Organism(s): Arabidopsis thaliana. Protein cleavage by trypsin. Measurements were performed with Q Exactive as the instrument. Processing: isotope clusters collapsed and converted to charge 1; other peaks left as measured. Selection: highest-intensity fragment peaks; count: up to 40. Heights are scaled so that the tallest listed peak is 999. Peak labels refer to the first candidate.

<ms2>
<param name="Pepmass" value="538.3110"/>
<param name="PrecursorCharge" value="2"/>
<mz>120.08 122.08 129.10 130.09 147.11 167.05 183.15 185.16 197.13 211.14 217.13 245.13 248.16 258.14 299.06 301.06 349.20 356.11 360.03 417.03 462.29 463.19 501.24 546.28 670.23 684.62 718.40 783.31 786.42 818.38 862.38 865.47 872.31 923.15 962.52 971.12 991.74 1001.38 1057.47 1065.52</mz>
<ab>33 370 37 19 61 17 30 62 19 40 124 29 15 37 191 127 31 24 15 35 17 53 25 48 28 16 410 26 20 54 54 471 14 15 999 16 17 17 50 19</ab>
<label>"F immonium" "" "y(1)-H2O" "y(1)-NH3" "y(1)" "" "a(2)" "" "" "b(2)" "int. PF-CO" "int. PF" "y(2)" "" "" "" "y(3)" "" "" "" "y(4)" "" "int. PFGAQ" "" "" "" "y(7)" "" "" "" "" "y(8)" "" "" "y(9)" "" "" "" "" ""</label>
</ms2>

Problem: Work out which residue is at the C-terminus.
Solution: Lysine, i.e. K.

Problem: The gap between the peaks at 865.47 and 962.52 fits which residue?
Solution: The spacing of 97.05 matches proline (P), whose residue mass is 97.05.

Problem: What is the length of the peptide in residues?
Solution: 10 residues long.

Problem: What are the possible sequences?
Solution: IPFGAQITTK
ID confidence: 99%
Alternatives: none

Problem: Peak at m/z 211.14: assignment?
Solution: The peak at m/z 211.14 is b(2): the first 2 residues (IP), charge 1+.

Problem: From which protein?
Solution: Protein TIC110, chloroplastic (TIC110, Q8LPR9), residues 736 to 745; the same sequence is also encoded elsewhere (other genes: 3).

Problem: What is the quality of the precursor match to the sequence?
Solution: The m/z calculates to 538.3109, so the error is +0.1 ppm.

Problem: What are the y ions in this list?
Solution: y1, y2, y3, y4, y7, y8 and y9.